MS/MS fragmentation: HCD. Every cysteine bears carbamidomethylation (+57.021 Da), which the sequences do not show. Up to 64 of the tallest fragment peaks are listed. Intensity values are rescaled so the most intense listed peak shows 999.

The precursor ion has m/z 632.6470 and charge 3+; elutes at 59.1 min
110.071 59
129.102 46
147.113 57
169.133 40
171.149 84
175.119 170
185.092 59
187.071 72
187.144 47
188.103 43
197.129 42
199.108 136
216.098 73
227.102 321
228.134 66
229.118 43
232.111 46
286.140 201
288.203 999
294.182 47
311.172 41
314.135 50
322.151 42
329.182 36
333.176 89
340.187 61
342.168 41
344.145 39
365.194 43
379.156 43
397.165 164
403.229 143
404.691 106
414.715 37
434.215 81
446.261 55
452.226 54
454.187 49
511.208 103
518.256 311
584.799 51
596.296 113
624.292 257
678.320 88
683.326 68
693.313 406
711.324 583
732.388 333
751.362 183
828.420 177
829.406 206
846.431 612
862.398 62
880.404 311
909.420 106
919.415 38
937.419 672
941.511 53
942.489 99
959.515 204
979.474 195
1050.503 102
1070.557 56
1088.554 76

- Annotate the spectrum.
  175.119 -> y1 +R, 288.203 -> y2 +I, 403.229 -> y3 +D, 518.256 -> y4 +D, 732.388 -> y6 +TL, 846.431 -> y7 +N, 959.515 -> y8 +I, 1088.554 -> y9 +E, 397.165 -> b3 +CVH, 454.187 -> b4 +G, 511.208 -> b5 +G, 624.292 -> b6 +L, 711.324 -> b7 +S, 404.691 -> b8²⁺ +P, 937.419 -> b9 +E, 1050.503 -> b10 +I, 828.420 -> y7-H2O, 829.406 -> y7-NH3, 414.715 -> y7-H2O²⁺, 941.511 -> y8-H2O, 942.489 -> y8-NH3, 584.799 -> y10-NH3²⁺, 379.156 -> b3-H2O, 693.313 -> b7-H2O, 919.415 -> b9-H2O, 232.111 -> a2, 596.296 -> a6, 683.326 -> a7, 909.420 -> a9, 185.092 -> internal SP, 188.103 -> internal NT-CO, 199.108 -> internal PE-CO, 216.098 -> internal NT, 227.102 -> internal PE, 228.134 -> internal IN, 229.118 -> internal LD, 311.172 -> internal INT-H2O, 314.135 -> internal SPE, 329.182 -> internal INT, 340.187 -> internal PEI, 344.145 -> internal LDD, 365.194 -> internal HGGL, 110.071 -> imm(H)

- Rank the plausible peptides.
  CVHGGLSPEINTLDDIR - 99%

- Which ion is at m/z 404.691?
  m/z 404.691 is due to b8²⁺, that is, the first 8 residues (CVHGGLSP), charge 2+.